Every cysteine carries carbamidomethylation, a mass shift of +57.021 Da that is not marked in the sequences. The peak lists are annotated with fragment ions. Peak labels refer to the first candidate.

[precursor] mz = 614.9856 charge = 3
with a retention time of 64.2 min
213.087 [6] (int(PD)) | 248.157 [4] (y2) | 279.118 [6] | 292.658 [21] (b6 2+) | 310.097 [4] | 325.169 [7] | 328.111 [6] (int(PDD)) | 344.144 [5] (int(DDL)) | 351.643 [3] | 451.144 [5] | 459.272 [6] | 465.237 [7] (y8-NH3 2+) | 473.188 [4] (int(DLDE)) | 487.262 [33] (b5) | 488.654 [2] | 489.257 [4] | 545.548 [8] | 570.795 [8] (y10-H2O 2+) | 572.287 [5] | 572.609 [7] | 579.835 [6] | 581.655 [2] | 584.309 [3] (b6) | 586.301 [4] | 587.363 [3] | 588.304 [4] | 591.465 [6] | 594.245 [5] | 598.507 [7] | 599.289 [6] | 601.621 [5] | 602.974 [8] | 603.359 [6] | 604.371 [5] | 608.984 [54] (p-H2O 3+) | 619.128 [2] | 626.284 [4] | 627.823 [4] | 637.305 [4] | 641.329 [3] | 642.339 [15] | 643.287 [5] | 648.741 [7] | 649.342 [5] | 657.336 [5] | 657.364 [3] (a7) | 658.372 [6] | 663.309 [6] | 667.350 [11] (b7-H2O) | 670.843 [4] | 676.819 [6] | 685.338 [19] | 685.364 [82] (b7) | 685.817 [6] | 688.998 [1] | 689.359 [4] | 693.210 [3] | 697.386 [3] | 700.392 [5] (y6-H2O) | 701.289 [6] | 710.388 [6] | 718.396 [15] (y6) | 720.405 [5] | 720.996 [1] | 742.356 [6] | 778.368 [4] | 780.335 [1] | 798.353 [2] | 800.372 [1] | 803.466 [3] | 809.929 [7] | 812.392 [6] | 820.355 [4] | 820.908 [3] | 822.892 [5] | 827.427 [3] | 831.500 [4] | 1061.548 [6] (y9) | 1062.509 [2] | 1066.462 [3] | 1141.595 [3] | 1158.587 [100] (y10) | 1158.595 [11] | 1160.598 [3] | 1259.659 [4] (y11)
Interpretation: TRTGAPTPDDLDELLTK (confidence 0.90)
Modifications: none
Molecular formula: C78H131N21O30
Calculated monoisotopic mass: 1841.9371 Da
Precursor error: -1.1 ppm
Bond coverage: 6 of 16
Measured neutral mass: 1841.935 Da
Order not fixed by the main ion series: T1-A5, D9-L11, D12-L15, T16-K17

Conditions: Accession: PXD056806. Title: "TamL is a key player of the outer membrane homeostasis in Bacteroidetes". The analysed material came from Flavobacterium johnsoniae. Conditions of this sample: medium: CYE medium. Proteolysis: trypsin. Spectra were acquired on timsTOF Pro.